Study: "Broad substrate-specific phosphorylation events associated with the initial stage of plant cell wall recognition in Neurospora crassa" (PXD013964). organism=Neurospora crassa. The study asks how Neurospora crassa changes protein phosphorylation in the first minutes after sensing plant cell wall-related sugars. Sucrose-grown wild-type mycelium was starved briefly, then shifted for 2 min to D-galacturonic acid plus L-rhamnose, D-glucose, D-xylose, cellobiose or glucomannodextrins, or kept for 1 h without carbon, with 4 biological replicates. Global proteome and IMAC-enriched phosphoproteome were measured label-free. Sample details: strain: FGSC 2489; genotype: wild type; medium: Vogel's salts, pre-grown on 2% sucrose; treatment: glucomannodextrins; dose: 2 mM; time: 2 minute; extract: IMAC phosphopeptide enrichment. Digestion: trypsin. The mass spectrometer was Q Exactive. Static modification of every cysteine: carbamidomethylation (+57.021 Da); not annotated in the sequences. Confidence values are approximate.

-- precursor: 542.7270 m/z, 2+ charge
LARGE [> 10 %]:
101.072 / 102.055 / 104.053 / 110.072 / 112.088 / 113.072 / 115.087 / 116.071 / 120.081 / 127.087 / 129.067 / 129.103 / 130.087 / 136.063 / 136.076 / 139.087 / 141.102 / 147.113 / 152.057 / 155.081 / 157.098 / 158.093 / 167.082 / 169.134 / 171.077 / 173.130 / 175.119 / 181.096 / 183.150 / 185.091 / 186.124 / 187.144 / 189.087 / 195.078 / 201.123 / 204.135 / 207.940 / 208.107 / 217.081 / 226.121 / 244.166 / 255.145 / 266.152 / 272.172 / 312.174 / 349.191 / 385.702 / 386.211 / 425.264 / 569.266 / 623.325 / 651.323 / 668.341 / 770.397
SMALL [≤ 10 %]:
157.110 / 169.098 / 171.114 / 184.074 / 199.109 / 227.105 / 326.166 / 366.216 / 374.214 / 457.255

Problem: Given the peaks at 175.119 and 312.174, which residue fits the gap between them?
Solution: The separation is 137.055, consistent with histidine (H) at residue mass 137.059.

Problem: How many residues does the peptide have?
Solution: The peptide is 8 residues long.

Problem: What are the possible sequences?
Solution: TDFS(ph)ELHR, 99%

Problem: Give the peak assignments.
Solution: 102.055 [imm. E]; 110.072 [imm. H]; 112.088 [imm. R-NH3]; 120.081 [imm. F]; 157.110 [y1-H2O]; 158.093 [y1-NH3]; 175.119 [y1]; 189.087 [a2]; 217.081 [b2]; 312.174 [y2]; 385.702 [y6-H3PO4++]; 425.264 [y3]; 623.325 [y5-H3PO4]; 770.397 [y6-H3PO4]

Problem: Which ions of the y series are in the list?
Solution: y1, y2 and y3.

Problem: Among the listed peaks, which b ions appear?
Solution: b2.